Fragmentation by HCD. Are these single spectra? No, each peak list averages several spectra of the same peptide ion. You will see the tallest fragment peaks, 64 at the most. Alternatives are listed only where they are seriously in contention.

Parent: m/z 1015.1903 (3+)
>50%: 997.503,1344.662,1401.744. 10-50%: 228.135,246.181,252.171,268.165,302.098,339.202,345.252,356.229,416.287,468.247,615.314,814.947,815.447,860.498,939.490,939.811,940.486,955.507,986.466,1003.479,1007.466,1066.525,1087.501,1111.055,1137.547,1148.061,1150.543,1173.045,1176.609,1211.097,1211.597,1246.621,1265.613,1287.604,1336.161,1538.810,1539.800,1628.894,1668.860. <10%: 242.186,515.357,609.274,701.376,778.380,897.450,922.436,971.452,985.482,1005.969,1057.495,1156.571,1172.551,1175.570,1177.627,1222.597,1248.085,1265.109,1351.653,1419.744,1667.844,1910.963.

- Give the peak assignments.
  y2 246.181
y3 345.252
y4 416.287
y5 515.357
y12 1401.744
y12²⁺ 701.376
y13 1538.810
y14 1667.844
y17 1910.963
y19²⁺ 1111.055
y20²⁺ 1175.570
y21²⁺ 1211.097
y22²⁺ 1246.621
y24²⁺ 1344.662
y25³⁺ 939.490
b2 228.135
b3 356.229
b19²⁺ 1066.525
b20²⁺ 1148.061
b22²⁺ 1265.109
y24-NH3²⁺ 1336.161
b3-NH3 339.202
b5-NH3²⁺ 268.165
LK internal 242.186
PVAAE internal 468.247
PVAAEF internal 615.314
y25³⁺ 13C 939.811
y21²⁺ 13C 1211.597
b22²⁺ 13C 1265.613
y13 13C 1539.800
y14 13C 1668.860

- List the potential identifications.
  NLKPVAAEFYGSVEHPQTYYYAVAVVK 0.99